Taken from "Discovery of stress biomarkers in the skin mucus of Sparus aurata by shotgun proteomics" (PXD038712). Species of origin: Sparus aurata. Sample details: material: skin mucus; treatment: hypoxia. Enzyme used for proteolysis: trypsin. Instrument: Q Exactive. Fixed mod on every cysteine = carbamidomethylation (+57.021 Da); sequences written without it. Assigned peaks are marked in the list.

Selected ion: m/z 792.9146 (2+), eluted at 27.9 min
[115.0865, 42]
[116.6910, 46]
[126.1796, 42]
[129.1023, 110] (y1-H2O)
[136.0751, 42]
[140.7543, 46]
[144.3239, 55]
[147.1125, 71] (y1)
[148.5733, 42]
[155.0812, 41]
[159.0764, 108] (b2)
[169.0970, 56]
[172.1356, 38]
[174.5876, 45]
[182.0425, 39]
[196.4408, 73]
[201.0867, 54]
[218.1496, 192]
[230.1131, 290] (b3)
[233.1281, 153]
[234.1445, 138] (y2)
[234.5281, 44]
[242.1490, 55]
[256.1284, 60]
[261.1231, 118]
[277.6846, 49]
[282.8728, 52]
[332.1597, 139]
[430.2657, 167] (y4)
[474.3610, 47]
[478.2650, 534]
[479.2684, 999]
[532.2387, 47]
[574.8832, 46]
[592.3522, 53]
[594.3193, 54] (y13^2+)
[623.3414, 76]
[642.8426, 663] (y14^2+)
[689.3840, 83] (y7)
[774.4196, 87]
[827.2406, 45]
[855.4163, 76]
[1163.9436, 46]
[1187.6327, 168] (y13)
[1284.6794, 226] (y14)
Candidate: TGAAPPSGSAVSTAPVSK
Certainty: 90%
Molecular formula: C67H113N19O25
Calculated monoisotopic mass: 1583.8155 Da
Matched intensity: 37%
Bonds covered: 8 of 17